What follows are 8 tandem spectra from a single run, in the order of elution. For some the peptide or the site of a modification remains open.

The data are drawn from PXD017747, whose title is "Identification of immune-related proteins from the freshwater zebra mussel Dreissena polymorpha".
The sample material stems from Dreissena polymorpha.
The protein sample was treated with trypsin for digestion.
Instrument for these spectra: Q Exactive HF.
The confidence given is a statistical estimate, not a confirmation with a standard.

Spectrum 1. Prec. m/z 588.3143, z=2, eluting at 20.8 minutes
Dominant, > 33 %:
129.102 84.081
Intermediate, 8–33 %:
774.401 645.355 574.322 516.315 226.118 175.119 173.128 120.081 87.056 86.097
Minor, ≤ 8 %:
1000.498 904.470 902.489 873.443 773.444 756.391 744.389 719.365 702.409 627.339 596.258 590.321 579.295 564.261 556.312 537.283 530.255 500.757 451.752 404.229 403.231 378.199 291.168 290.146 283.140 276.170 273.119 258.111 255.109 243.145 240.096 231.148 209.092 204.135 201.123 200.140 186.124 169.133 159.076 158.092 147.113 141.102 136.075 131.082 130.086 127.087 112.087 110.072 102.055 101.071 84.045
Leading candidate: TGNKEELIDR as its M+1 isotope, strong, 90%
Peak assignments: y1 = 175.119; y2 = 290.146; y3 = 403.231; y4 = 516.315; y5 = 645.355; y6 = 774.401; y7 = 902.489; y7^2 = 451.752; y9^2 = 537.283; b2 = 159.076; b3 = 273.119; b5 = 530.255; b9 = 1000.498; b9^2 = 500.757; y1-NH3 = 158.092; y5-H2O = 627.339; y6-H2O = 756.391; b3-H2O = 255.109; a2 = 131.082; p-NH3^2 = 579.295; immonium E-H2O = 84.045; immonium K-NH3 = 84.081; immonium L/I = 86.097; immonium N = 87.056; immonium E = 102.055; immonium R-NH3 = 112.087

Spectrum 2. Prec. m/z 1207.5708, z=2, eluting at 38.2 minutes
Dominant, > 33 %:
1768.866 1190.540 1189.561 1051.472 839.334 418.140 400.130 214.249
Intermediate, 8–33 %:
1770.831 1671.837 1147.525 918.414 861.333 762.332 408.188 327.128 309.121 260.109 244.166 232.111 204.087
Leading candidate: EQC[+57.0215]VKPVNNANQLGVC[+57.0215]C[+57.0215]PTPK as its M+1 isotope, moderate, 80%
Peak assignments: y2 = 244.166; y6 = 762.332; y8 = 918.414; y16 = 1768.866; b3 = 418.140; b3-H2O = 400.130

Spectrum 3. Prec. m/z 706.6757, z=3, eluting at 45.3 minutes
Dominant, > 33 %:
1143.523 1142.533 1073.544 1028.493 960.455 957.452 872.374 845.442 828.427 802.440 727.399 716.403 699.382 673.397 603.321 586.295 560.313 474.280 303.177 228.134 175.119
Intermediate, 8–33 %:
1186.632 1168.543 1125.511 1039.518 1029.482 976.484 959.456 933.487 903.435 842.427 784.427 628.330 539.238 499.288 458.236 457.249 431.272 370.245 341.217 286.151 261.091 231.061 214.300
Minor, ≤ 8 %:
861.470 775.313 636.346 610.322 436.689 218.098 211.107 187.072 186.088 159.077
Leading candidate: KLQEEVDDANMELEK[+43.0058]QR, strong, 90%
Peak assignments: y1 = 175.119; y2 = 303.177; y3 = 474.280; y4 = 603.321; y5 = 716.403; y6 = 845.442; y7 = 976.484; b3 = 370.245; b4 = 499.288; b5 = 628.330; b6 = 727.399; b7 = 842.427; b8 = 957.452; b9 = 1028.493; b10 = 1142.533; y2-NH3 = 286.151; y3-NH3 = 457.249; y4-NH3 = 586.295; y5-NH3 = 699.382; y6-NH3 = 828.427; y7-NH3 = 959.456; b5-H2O = 610.322; b10-NH3 = 1125.511; DA-CO internal = 159.077; AN internal = 186.088; DA internal = 187.072; DD internal = 231.061; ME internal = 261.091

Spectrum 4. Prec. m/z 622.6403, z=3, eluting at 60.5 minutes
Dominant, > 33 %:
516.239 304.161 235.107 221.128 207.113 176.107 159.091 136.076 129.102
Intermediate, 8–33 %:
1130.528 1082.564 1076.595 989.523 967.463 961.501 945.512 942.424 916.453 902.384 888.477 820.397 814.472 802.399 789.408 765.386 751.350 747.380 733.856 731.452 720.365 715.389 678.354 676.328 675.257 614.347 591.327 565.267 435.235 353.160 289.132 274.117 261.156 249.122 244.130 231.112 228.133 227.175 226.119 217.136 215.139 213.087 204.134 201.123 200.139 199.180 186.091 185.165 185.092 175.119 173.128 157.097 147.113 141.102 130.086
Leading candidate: FTTGDFNHMVLQNVNK as its M+1 isotope, strong, 90%
Peak assignments: y1 = 147.113; y2 = 261.156; y7 = 814.472; y8 = 945.512; y9 = 1082.564; b2 = 249.122; y1-H2O = 129.102; y1-NH3 = 130.086; y2-NH3 = 244.130; b2-H2O = 231.112; b8-H2O = 902.384; a2 = 221.128

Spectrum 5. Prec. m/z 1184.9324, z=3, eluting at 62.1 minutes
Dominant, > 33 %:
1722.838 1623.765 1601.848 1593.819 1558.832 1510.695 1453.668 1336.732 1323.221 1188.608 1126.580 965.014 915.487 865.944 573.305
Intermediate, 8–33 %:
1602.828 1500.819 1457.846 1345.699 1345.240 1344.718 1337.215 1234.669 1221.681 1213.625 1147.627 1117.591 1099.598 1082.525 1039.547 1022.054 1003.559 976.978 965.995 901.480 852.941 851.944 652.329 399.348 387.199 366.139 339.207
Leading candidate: TERPVNSAALSPLQEHVVLGGGQEAMEVTTSSTR as its M+1 isotope, strong, 90%
Peak assignments: y6 = 652.329; y10 = 1082.525; y14 = 1453.668; y15 = 1510.695; y16 = 1623.765; y17 = 1722.838; y23^2 = 1213.625; b3 = 387.199; b10 = 1039.547; b11 = 1126.580; b13 = 1336.732; b15 = 1593.819; b16^2 = 865.944; b17^2 = 915.487; b18^2 = 965.014

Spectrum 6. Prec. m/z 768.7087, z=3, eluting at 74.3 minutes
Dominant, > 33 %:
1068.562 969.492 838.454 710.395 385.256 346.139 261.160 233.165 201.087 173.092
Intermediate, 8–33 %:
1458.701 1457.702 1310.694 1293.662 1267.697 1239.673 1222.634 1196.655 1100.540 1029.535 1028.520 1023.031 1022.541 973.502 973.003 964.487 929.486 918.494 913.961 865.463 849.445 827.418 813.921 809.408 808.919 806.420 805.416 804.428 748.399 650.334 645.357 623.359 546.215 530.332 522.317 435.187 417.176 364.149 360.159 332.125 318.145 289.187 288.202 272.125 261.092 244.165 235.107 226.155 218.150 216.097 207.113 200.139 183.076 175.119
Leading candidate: no peptide assigned

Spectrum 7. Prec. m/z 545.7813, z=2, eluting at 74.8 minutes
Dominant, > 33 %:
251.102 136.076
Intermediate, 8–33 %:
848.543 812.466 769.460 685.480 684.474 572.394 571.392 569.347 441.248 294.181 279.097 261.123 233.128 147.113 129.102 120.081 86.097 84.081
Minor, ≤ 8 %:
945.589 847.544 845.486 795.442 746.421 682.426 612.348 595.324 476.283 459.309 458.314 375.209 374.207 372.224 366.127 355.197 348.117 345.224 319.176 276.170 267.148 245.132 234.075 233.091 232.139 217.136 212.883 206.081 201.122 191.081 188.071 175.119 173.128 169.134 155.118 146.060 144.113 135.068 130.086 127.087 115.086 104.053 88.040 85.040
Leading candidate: DYSLK[+43.0058]FFK, strong, 90%
Peak assignments: y1 = 147.113; y2 = 294.181; y3 = 441.248; y4 = 612.348; y6 = 812.466; b2 = 279.097; b3 = 366.127; y1-H2O = 129.102; y1-NH3 = 130.086; y2-H2O = 276.170; y4-NH3 = 595.324; y6-NH3 = 795.442; b3-H2O = 348.117; a1 = 88.040; a2 = 251.102; SL-CO internal = 173.128; SL internal = 201.122; K[+43.0058]F internal = 319.176; SLK[+43.0058] internal = 372.224; immonium K-NH3 = 84.081; immonium L/I = 86.097; immonium F = 120.081; immonium Y = 136.076

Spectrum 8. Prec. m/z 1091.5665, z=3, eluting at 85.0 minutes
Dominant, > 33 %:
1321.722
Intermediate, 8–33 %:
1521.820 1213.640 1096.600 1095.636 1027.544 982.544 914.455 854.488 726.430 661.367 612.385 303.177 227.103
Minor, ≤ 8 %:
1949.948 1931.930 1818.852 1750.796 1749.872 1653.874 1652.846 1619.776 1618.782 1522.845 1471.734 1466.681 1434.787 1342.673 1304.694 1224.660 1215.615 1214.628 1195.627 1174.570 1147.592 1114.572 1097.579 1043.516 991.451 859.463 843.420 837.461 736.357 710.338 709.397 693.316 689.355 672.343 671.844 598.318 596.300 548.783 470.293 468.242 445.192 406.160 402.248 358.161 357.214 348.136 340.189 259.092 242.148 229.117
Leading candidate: KLDLDNSGALSVEEFMSLPELQQNPLVQR as its M+2 isotope, very strong, 99%
Peak assignments: y2 = 303.177; y3 = 402.248; y5 = 612.385; y6 = 726.430; y7 = 854.488; y8 = 982.544; y9 = 1095.636; y10 = 1224.660; y11 = 1321.722; y11^2 = 661.367; y12 = 1434.787; y13 = 1521.820; y14 = 1652.846; y21^2 = 1214.628; b3 = 357.214; b4 = 470.293; b8 = 843.420; b9 = 914.455; b10 = 1027.544; b11 = 1114.572; b12 = 1213.640; b13 = 1342.673; b13^2 = 671.844; b14 = 1471.734; b14^2 = 736.357; b15 = 1618.782; b18 = 1949.948; y6-NH3 = 709.397; y7-NH3 = 837.461; y11-NH3 = 1304.694; b3-NH3 = 340.189; b11-H2O^2 = 548.783; b12-H2O = 1195.627; b12-H2O^2 = 598.318; b17-H2O = 1818.852; b18-H2O = 1931.930; PE internal = 227.103; LD internal = 229.117; LQ internal = 242.148; EE internal = 259.092; VEE internal = 358.161; EEF internal = 406.160; SVEE internal = 445.192; PELQ internal = 468.242; PELQQ internal = 596.300; b13^2+i = 672.343; b15+i = 1619.776